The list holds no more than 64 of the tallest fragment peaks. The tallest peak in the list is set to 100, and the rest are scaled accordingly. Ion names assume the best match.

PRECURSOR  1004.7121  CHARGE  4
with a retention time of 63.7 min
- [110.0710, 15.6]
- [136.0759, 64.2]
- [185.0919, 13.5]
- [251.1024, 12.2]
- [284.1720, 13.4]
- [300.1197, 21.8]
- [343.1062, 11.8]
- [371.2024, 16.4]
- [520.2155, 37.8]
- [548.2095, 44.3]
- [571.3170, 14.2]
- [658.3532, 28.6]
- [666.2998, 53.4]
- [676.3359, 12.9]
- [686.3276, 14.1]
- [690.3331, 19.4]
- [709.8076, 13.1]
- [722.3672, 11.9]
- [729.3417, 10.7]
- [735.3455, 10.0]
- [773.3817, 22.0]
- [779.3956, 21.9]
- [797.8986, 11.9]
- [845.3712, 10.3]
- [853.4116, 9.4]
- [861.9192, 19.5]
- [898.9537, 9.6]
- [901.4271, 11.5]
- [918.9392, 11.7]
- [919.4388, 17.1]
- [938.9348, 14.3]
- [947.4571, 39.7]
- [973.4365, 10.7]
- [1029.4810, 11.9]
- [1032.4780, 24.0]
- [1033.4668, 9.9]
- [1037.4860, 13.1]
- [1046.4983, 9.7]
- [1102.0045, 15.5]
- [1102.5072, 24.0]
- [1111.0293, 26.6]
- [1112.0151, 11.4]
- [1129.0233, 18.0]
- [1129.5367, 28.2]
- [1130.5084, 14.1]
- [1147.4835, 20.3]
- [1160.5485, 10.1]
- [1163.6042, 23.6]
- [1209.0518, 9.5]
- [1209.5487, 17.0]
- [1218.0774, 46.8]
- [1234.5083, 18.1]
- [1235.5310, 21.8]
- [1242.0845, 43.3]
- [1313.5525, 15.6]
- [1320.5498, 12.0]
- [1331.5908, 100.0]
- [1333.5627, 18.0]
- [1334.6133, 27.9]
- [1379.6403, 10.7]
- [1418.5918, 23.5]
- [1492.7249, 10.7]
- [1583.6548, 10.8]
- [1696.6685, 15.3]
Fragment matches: y2 +HK 284.17, y3 +S 371.20, y5 +SL 571.32, y6 +S 658.35, y7 +D 773.38, y8 +Q 901.43, y9 +M 1032.48, y10 +D 1147.48, y12 +PS 1331.59, y12^2 666.30, y13^2 +S 709.81, b5 548.21, b8 +PTV 845.37, b10 +GA 973.44, b12 +GV 1129.54, b14^2 +LH 690.33, b15 +I 1492.72, b17^2 +TE 861.92, b18^2 +N 918.94, b19^2 +G 947.46, b21^2 +PT 1046.50, b22^2 +E 1111.03, b23^2 +V 1160.55, b24^2 +D 1218.08, b17-NH3^2 853.41, b19-NH3^2 938.93, b21-H2O^2 1037.49, b22-H2O^2 1102.00, b22-NH3^2 1102.51, b24-H2O^2 1209.05, b24-NH3^2 1209.55, b26-NH3^2 1334.61, a5 520.22, internal SP 185.09, internal YS 251.10, internal SPD 300.12, immonium H 110.07, immonium Y 136.08, b18^2 13C 919.44
Sequence: (-17.03)-QSPDHPTVGAGVLHITENGPTEVDYSPSDMQDSSLSHK (prob. 0.99)
Modifications: cyclisation to pyroglutamate on the N-terminus | Precursor mass error: +0.4 ppm | Share of listed intensity explained: 70% | Source protein: Microtubule-associated protein 1B (MAP1B, P46821) | Residues the ladder does not order: Q1-H5, P6-V8, G9-A10, G11-V12, L13-H14, T16-E17, P20-T21, P27-S28, S34-L35, H37-K38

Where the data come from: Species sampled: Homo sapiens. Sample conditions: clinical group: histologically normal; time: adult; material: prostate; extract: basic reversed-phase peptide fractionation; method: basic reversed-phase fractionation, LTQ Orbitrap Elite; fraction: 05. Protein cleavage by trypsin. The technique used to fragment the peptides was HCD.